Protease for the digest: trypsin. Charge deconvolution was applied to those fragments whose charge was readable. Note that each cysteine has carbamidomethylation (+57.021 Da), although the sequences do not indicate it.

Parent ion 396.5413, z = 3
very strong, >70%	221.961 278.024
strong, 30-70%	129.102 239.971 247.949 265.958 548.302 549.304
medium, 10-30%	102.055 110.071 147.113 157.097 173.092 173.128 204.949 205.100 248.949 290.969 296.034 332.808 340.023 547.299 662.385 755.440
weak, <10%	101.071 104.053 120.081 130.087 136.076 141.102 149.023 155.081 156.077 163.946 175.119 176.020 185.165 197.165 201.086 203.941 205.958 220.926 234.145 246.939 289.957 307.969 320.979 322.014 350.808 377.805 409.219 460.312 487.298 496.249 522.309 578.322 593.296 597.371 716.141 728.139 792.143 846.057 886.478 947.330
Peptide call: AETMSAHLISK (highly likely)
Modified residues: none
Backbone bonds with an ion: 7 of 10
Residues whose order the peaks leave open: A1-E2, S5-A6
Annotation: imm(E) 102.06, imm(M) 104.05, imm(H) 110.07, y1-H2O 129.10, y1-NH3 130.09, y1 147.11, a2 173.09, b2 201.09, y2 234.15, y4 460.31, y5 597.37, y7 755.44, y8 886.48